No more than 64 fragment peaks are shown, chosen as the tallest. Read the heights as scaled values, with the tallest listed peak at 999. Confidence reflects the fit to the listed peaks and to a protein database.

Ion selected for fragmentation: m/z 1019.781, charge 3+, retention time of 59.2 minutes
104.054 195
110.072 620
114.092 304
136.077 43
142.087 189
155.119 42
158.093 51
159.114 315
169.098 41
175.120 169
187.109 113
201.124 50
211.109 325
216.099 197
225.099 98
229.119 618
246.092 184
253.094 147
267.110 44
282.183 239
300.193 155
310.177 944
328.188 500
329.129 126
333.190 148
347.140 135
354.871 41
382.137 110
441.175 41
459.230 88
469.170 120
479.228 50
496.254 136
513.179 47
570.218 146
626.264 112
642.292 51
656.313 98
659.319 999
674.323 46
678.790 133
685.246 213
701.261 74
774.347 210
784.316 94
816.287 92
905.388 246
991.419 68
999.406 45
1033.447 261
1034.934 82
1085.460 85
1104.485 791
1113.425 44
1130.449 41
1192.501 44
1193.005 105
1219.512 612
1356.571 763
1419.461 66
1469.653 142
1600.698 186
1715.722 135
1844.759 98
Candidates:
  (ac)-VSVMNTVDTSHEDMIHDAQMDYYGTR | 99%
Matched intensity: 90%; Bonds covered: 22 of 25; Protein: Protein SEC13 homolog (Sec13, Q9D1M0); Protein's organism: Mus musculus; Residues the ladder does not order: N5-T6, V7-D8, G24-T25
Labelled peaks: 659.319 -> y5, 310.177 -> b3-H2O, 1104.485 -> y9, 1356.571 -> y11, 110.072 -> H immonium, 229.119 -> b2, 1219.512 -> y10, 328.188 -> b3, 211.109 -> b2-H2O, 159.114 -> int SV-CO, 114.092 -> a1, 1033.447 -> y8, 905.388 -> y7, 774.347 -> y6, 216.099 -> int NT, 104.054 -> M immonium, 142.087 -> b1, 1600.698 -> y13, 246.092 -> int MN, 175.120 -> y1, 300.193 -> a3, 333.190 -> y3, 253.094 -> int HD, 1469.653 -> y12, 496.254 -> y4, 347.140 -> int MNT, 1715.722 -> y14, 678.790 -> y11++, 329.129 -> int MNT-H2O, 469.170 -> int SHED, 187.109 -> int SV, 382.137 -> int HED, 1193.005 -> y20++ M+1, 1844.759 -> y15, 656.313 -> b6-H2O, 225.099 -> int SH, 459.230 -> b4, 1085.460 -> y18++, 1034.934 -> y17++, 991.419 -> y16++, 642.292 -> y5-NH3, 158.093 -> y1-NH3, 201.124 -> a2, 479.228 -> y4-NH3, 513.179 -> int HEDM, 674.323 -> b6, 1192.501 -> y20++, 267.110 -> int HE, 136.077 -> Y immonium, 441.175 -> int DTSH, 169.098 -> int SV-H2O

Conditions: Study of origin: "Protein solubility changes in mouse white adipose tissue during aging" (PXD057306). Sample organism: Mus musculus. Recorded for this sample: run type: fraction series; material: white adipose tissue; fraction: basic pH reverse phase fraction 19. Protease used: trypsin. Instrument: Q Exactive HF, HCD.